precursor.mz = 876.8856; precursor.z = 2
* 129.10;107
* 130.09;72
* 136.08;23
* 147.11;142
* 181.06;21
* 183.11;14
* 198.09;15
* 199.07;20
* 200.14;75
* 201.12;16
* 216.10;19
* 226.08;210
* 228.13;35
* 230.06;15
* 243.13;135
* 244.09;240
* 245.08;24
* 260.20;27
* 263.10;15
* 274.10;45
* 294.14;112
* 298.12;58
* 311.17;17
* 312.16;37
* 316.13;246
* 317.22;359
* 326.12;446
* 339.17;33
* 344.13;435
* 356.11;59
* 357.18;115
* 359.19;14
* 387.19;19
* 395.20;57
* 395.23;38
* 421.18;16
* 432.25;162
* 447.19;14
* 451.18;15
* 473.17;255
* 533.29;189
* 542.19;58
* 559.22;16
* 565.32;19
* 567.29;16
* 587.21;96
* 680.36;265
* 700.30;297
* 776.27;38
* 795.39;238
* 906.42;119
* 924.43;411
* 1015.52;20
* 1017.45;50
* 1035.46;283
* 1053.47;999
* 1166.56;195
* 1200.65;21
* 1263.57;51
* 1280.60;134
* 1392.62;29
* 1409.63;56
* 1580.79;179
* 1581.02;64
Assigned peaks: 147.11 y1, 260.20 y2, 317.22 y3, 432.25 y4, 533.29 y5, 680.36 y6, 795.39 y7, 924.43 y8, 1053.47 y9, 1166.56 y10, 1280.60 y11, 344.13 b3, 473.17 b4, 587.21 b5, 700.30 b6, 129.10 y1-H2O, 130.09 y1-NH3, 906.42 y8-H2O, 1035.46 y9-H2O, 1263.57 y11-NH3, 1392.62 y12-NH3, 326.12 b3-H2O, 316.13 a3, 559.22 a5, 183.11 int. SI-H2O, 200.14 int. NI-CO, 201.12 int. SI, 216.10 int. EN-CO, 226.08 int. EN-H2O, 228.13 int. NI, 243.13 int. IE, 244.09 int. EN, 245.08 int. ED, 263.10 int. DF, 274.10 int. TDG, 339.17 int. IEN-H2O, 357.18 int. IEN, 387.19 int. TDGL, 421.18 int. FTDG
Peptide: C(+39.99)SIENIEEDFTDGLK [moderate]

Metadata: The sample material stems from Schistosoma mansoni. Experimental condition: material: esophageal fragment; time: adult, 45 days after mouse infection. Digestion: trypsin.